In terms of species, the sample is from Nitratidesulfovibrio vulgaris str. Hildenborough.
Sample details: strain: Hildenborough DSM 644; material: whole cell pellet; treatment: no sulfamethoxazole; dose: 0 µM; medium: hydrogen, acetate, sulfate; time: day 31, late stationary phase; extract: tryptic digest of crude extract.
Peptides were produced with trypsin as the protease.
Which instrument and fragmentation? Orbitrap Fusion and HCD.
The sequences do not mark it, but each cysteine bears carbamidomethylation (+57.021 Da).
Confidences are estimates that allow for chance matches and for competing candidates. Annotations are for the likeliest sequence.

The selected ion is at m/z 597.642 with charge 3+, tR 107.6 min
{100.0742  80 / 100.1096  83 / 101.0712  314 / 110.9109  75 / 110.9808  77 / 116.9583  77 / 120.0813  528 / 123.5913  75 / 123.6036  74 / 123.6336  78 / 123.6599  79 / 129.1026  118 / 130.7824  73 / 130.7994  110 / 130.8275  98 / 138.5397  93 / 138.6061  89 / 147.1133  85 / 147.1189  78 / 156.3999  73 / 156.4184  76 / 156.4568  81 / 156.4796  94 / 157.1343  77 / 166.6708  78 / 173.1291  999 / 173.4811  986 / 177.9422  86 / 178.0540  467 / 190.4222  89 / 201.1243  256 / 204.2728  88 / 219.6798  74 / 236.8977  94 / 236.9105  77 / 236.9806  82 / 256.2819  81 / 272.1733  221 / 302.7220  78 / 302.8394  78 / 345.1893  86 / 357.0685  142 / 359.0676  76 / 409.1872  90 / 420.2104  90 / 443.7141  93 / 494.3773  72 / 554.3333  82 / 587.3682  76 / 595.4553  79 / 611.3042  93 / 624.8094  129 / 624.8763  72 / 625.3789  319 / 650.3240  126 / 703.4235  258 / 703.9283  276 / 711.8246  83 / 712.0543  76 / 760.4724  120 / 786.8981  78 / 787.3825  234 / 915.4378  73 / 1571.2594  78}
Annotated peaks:
147.1133  y1 +K
420.2104  y4 +ESG
650.3240  y6 +MV
787.3825  y7 +H
915.4378  y8 +Q
624.8094  y11²⁺ +SFV
201.1243  b2 +TV
129.1026  y1-H2O
786.8981  y14-H2O²⁺
173.1291  a2
101.0712  Imm-Q
120.0813  Imm-F
Peptide call: TVQTLSFVQHMVESGK (confidence 90%)
Calculated monoisotopic mass: 1789.9033 Da | Taxon: Nitratidesulfovibrio vulgaris